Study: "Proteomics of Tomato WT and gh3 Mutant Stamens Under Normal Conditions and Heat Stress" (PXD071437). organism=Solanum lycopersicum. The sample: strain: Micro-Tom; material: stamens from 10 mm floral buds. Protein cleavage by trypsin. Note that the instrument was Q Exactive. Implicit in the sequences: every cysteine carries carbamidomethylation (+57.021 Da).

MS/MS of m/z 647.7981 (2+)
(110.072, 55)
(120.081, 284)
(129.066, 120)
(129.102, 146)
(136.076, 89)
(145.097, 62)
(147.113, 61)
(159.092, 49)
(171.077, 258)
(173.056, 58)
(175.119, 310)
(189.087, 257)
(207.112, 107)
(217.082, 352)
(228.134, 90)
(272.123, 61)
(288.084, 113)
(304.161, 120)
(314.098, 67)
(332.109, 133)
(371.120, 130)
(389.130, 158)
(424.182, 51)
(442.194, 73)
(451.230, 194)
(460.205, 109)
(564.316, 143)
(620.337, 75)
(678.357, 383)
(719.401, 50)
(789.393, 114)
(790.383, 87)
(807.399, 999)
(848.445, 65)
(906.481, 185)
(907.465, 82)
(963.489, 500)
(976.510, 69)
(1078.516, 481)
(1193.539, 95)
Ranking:
- TDDGVENLFER	99%
Modifications: none
Formula: C54H83N15O22
Intensity explained: 74%
Backbone bonds with an ion: 10 of 10
Source protein: Methylenetetrahydrofolate reductase (LOC101255258, A0A3Q7IQV2)
Species: Solanum lycopersicum
Residues whose order the peaks leave open: none
Peaks accounted for:
(110.072, 55) "?"
(120.081, 284) "Imm-F"
(129.066, 120) "?"
(129.102, 146) "?"
(136.076, 89) "?"
(145.097, 62) "?"
(147.113, 61) "?"
(159.092, 49) "?"
(171.077, 258) "?"
(173.056, 58) "int. DG"
(175.119, 310) "y1"
(189.087, 257) "a2"
(207.112, 107) "?"
(217.082, 352) "b2"
(228.134, 90) "int. NL"
(272.123, 61) "int. DGV"
(288.084, 113) "int. DDG"
(304.161, 120) "y2"
(314.098, 67) "b3-H2O"
(332.109, 133) "b3"
(371.120, 130) "b4-H2O"
(389.130, 158) "b4"
(424.182, 51) "?"
(442.194, 73) "?"
(451.230, 194) "y3"
(460.205, 109) "?"
(564.316, 143) "y4"
(620.337, 75) "?"
(678.357, 383) "y5"
(719.401, 50) "?"
(789.393, 114) "y6-H2O"
(790.383, 87) "?"
(807.399, 999) "y6"
(848.445, 65) "?"
(906.481, 185) "?"
(907.465, 82) "?"
(963.489, 500) "y8"
(976.510, 69) "?"
(1078.516, 481) "y9"
(1193.539, 95) "y10"